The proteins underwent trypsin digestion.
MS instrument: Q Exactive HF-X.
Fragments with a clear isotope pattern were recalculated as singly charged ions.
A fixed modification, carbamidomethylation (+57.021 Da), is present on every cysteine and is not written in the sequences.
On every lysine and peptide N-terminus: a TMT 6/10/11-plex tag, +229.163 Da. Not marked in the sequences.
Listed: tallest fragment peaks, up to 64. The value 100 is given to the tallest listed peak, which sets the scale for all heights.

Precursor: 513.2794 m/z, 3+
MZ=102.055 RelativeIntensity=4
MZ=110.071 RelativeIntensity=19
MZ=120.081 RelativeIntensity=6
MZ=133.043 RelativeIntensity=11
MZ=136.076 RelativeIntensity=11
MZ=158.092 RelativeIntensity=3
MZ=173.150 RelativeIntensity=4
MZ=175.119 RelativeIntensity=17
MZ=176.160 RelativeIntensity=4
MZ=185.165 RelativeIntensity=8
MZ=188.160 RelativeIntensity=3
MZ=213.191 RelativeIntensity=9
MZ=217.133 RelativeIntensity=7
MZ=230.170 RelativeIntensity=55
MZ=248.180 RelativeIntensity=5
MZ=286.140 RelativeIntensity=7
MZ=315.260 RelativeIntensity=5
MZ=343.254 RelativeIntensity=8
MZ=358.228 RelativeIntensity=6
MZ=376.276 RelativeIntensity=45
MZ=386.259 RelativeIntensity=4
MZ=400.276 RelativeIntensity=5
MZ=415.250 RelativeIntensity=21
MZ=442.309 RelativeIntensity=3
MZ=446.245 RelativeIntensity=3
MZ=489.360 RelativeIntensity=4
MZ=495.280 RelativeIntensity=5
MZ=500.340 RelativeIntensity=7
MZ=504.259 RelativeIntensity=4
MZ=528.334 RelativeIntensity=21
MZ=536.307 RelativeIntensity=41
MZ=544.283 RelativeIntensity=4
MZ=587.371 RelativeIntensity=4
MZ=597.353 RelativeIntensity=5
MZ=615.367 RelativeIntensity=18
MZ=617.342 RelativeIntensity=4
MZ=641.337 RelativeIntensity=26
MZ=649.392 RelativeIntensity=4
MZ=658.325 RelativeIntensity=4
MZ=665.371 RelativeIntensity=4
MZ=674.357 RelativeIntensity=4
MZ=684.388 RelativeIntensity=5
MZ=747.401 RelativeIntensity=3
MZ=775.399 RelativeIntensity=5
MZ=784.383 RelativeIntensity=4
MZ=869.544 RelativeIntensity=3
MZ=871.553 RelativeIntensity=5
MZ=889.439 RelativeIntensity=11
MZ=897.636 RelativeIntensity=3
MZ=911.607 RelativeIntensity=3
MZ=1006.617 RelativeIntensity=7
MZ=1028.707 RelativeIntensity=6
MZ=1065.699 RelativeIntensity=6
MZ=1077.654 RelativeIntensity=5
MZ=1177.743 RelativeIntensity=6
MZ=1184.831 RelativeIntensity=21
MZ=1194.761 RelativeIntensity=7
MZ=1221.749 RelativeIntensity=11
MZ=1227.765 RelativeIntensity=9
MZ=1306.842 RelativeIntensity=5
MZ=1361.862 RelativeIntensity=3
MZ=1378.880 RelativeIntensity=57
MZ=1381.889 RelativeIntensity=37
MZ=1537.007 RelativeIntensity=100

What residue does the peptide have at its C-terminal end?
Lysine, K.

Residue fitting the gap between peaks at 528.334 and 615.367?
The residue mass of serine (S) is 87.032, which matches the gap of 87.033.

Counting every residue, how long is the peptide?
It contains 9 residues.

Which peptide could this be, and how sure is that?
1. QGLSCNLCK	very high

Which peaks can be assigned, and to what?
| m/z | ion |
|---|---|
| 133.043 | C(cam) immonium |
| 230.170 | whole tag |
| 358.228 | b1 |
| 376.276 | y1 |
| 415.250 | b2 |
| 500.340 | a3 |
| 528.334 | b3 |
| 536.307 | y2 |
| 587.371 | a4 |
| 597.353 | b4-H2O |
| 615.367 | b4 |
| 649.392 | y3 |
| 747.401 | a5 |
| 775.399 | b5 |
| 889.439 | b6 |

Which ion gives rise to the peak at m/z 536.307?
m/z: 536.307 | Ion: y2 | Description: the last 2 residues (CK), charge 1+